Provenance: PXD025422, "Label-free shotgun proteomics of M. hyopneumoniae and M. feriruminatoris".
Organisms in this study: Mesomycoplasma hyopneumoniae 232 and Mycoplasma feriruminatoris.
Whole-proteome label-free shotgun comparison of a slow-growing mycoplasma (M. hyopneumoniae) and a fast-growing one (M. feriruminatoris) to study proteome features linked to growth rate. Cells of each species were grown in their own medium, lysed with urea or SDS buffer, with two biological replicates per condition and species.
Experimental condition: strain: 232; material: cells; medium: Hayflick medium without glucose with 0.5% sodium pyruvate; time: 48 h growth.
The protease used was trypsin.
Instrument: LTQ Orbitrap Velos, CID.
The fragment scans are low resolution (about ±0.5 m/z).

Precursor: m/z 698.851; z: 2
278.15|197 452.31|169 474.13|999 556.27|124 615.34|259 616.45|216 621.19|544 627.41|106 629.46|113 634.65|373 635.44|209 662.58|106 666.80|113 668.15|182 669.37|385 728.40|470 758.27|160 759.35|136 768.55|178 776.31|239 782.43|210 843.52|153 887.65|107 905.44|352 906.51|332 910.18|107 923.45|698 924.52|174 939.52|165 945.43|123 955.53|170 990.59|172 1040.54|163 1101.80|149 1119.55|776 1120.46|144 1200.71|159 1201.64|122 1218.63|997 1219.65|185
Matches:
#1 AATITGNFFPVVC[+57.0215] [very high, 99%]
Modifications: carbamidomethylation on C13; Chemical formula: C64H97N15O18S; Theoretical neutral mass: 1395.6857 Da; Matched intensity: 58%; Cleavages seen: 7 of 12; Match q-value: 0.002; Organism: Mesomycoplasma hyopneumoniae; Observed mass: 1395.687 Da; Cleavage: one end was not made by the enzyme
Fragment assignments:
278.15: y2
474.13: y4
621.19: y5
629.46: b7
758.27: b8-18
768.55: y6
776.31: b8
905.44: b9-18
923.45: b9
924.52: b9 M+1
939.52: y8
1040.54: y9
1119.55: b11
1120.46: b11 M+1
1200.71: b12-18
1218.63: b12
1219.65: b12 M+1